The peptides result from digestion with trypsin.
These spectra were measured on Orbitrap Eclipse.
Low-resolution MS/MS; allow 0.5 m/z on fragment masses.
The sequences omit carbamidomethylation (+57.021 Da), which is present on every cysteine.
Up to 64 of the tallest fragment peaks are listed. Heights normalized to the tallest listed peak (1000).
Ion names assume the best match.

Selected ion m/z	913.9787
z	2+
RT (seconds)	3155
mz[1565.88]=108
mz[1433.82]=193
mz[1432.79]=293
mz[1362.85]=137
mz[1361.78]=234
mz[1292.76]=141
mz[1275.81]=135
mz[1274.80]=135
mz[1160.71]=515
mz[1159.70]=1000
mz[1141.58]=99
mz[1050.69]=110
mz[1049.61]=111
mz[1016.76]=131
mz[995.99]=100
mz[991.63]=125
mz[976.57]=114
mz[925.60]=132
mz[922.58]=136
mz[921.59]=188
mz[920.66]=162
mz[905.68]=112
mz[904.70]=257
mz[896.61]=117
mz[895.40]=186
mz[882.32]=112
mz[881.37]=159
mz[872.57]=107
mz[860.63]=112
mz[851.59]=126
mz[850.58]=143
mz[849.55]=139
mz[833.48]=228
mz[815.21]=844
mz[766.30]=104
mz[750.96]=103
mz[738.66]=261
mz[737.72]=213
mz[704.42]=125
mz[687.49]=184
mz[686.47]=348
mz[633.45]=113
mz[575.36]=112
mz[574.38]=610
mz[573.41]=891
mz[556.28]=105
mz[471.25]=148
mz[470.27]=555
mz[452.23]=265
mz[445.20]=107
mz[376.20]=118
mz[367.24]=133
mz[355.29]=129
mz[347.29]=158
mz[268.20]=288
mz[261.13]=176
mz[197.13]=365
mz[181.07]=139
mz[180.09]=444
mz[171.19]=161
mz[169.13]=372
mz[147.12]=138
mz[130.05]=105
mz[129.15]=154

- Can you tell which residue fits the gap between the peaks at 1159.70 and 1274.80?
  Peak-to-peak difference 115.10; matches aspartate (D), residue mass 115.03.

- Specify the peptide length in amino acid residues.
  A total of 20 residues.

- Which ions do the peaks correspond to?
  - y1+ +K, 147.12
- y4+ +SAA, 376.20
- y7+ +SGL, 633.45
- y8+ +A, 704.42
- y9+ +E, 833.48
- y10+ +A, 904.70
- y11+ +S, 991.63
- y13+ +PA, 1159.70
- y14+ +D, 1274.80
- y15+ +S, 1361.78
- y16+ +A, 1432.79
- y18++ +PV, 815.21
- y1-H2O+, 129.15
- y8-H2O+, 686.47
- b11-H2O+, 976.57
- a2+, 171.19
- a3+, 268.20
- y10+ M+1, 905.68
- y13+ M+1, 1160.71
- y14+ M+1, 1275.81
- y15+ M+1, 1362.85

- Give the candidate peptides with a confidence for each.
  VVPVASDPASAEASGLSAAK
Conf.: high

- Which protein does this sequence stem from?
  Alpha-tubulin suppressor protein (TGME49_267450, S8F255), residues 299 to 318.

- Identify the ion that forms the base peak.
  The ion y13+ accounts for m/z 1159.70: the last 13 residues (PASAEASGLSAAK), charge 1+.

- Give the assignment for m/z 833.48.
  m/z 833.48 is y9+: the last 9 residues (EASGLSAAK), charge 1+.